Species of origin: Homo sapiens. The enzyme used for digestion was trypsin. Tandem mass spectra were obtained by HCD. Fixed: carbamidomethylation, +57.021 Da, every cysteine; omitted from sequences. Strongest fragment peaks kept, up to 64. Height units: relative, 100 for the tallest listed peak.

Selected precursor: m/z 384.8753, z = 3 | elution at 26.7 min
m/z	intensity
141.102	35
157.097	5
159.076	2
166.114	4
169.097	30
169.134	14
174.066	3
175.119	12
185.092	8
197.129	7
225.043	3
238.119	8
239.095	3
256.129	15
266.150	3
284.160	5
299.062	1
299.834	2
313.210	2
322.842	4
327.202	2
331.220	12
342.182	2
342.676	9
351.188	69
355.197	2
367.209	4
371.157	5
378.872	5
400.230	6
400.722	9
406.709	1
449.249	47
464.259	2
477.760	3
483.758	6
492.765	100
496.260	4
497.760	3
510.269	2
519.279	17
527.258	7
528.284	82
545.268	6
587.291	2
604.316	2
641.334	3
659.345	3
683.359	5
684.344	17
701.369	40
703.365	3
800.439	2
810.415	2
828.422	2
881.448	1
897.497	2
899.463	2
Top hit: PASPVPGSERR
Probability: 99%
Runners-up: -
Formula: C48H81N17O16; Theoretical neutral mass: 1151.6047 Da; Intensity explained: 90%; Cleavages seen: 8 of 10; Taxon: Homo sapiens; Residues the ladder does not order: G7-E9
What each peak is:
y1: 175.119
y2: 331.220
y2^2: 166.114
y5: 604.316
y6: 701.369
y6^2: 351.188
y7: 800.439
y7^2: 400.722
y8: 897.497
y8^2: 449.249
y8^3: 299.834
y9^2: 492.765
y10^2: 528.284
b2: 169.097
b3: 256.129
y2-H2O: 313.210
y5-NH3: 587.291
y6-H2O: 683.359
y6-NH3: 684.344
y6-H2O^2: 342.182
y6-NH3^2: 342.676
y9-H2O^2: 483.758
y10-H2O^2: 519.279
b3-H2O: 238.119
a2: 141.102
parent-H2O^3: 378.872
internal-SP-CO: 157.097
internal-AS: 159.076
internal-PV-CO: 169.134
internal-SP: 185.092
internal-PV: 197.129
internal-SPV-H2O: 266.150
internal-SPV: 284.160
internal-ASPV: 355.197
internal-PGSE: 371.157
internal-PGSER: 527.258